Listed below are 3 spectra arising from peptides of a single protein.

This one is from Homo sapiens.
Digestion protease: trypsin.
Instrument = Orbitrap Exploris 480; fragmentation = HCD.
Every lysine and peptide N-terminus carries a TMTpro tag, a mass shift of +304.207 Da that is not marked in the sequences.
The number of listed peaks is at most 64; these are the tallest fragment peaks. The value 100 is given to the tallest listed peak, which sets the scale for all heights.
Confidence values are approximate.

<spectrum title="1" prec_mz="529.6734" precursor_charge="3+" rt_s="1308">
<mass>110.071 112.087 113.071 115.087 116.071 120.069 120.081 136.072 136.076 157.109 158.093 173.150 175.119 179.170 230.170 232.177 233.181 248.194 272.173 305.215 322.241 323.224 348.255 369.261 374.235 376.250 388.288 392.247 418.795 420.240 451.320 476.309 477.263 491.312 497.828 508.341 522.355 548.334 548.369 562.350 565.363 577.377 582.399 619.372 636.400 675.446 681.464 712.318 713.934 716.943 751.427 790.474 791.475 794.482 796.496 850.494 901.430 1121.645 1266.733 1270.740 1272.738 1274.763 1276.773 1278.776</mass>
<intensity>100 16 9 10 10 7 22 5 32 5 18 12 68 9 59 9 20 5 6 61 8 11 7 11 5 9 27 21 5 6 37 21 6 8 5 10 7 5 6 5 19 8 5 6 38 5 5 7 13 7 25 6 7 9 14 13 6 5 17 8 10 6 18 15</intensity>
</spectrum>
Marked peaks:
| m/z | ion |
|---|---|
| 451.320 | y1 |
| 508.341 | y2 |
| 565.363 | y3 |
| 636.400 | y4 |
| 751.427 | y5 |
| 850.494 | y6 |
| 369.261 | b1^2+ |
| 418.795 | b2^2+ |
| 476.309 | b3^2+ |
| 491.312 | y2-NH3 |
| 548.334 | y3-NH3 |
| 619.372 | y4-NH3 |
| 305.215 | cleaved tag |
Sequence: KVDAGGK [0.99]

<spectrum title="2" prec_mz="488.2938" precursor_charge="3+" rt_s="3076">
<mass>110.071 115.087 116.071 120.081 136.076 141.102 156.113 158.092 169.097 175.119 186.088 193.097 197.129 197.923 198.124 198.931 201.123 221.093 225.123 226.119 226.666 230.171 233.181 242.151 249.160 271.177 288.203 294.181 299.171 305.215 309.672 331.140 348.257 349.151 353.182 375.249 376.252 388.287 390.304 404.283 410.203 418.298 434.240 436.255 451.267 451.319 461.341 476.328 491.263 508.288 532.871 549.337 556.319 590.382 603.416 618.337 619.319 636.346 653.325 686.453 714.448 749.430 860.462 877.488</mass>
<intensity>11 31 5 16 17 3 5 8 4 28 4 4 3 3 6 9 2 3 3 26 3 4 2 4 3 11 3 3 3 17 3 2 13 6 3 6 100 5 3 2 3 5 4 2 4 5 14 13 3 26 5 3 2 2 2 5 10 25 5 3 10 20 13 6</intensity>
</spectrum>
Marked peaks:
| m/z | ion |
|---|---|
| 175.119 | y1 |
| 288.203 | y2 |
| 451.267 | y3 |
| 508.288 | y4 |
| 636.346 | y5 |
| 749.430 | y6 |
| 877.488 | y7 |
| 376.252 | b1 |
| 714.448 | b4 |
| 158.092 | y1-NH3 |
| 271.177 | y2-NH3 |
| 434.240 | y3-NH3 |
| 491.263 | y4-NH3 |
| 619.319 | y5-NH3 |
| 860.462 | y7-NH3 |
| 348.257 | a1 |
| 461.341 | a2 |
| 686.453 | a4 |
| 186.088 | internal QG |
| 193.097 | internal GY-CO |
| 198.124 | internal PQ-CO |
| 221.093 | internal GY |
| 226.119 | internal PQ |
| 242.151 | internal QL |
| 299.171 | internal LQG |
| 349.151 | internal QGY |
| 136.076 | immonium Y |
| 305.215 | cleaved tag |
Sequence: AIPQLQGYLR [0.99]

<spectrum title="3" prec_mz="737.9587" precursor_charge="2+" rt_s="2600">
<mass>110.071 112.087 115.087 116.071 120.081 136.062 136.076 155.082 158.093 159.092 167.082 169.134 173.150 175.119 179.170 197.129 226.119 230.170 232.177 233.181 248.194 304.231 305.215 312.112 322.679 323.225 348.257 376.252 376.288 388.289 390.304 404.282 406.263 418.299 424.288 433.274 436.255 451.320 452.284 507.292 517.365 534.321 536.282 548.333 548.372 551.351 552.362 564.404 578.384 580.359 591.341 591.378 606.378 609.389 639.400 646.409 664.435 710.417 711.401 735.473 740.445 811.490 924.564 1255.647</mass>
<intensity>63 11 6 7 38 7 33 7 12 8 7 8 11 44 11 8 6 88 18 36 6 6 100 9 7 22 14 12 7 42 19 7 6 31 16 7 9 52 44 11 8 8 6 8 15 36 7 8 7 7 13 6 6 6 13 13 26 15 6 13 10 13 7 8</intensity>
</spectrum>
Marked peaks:
| m/z | ion |
|---|---|
| 451.320 | y1 |
| 552.362 | y2 |
| 639.400 | y3 |
| 740.445 | y4 |
| 811.490 | y5 |
| 924.564 | y6 |
| 452.284 | b1 |
| 551.351 | b2 |
| 664.435 | b3 |
| 735.473 | b4 |
| 424.288 | a1 |
| 120.081 | immonium F |
| 305.215 | cleaved tag |
Sequence: FVIATSTK [0.99]

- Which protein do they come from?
  Large ribosomal subunit protein eL6 (RPL6, Q02878).

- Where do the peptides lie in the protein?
  KVDAGGK (20-26), FVIATSTK (193-200), AIPQLQGYLR (263-272).

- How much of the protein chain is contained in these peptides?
  The covered part amounts to 25 of 288 residues (9%).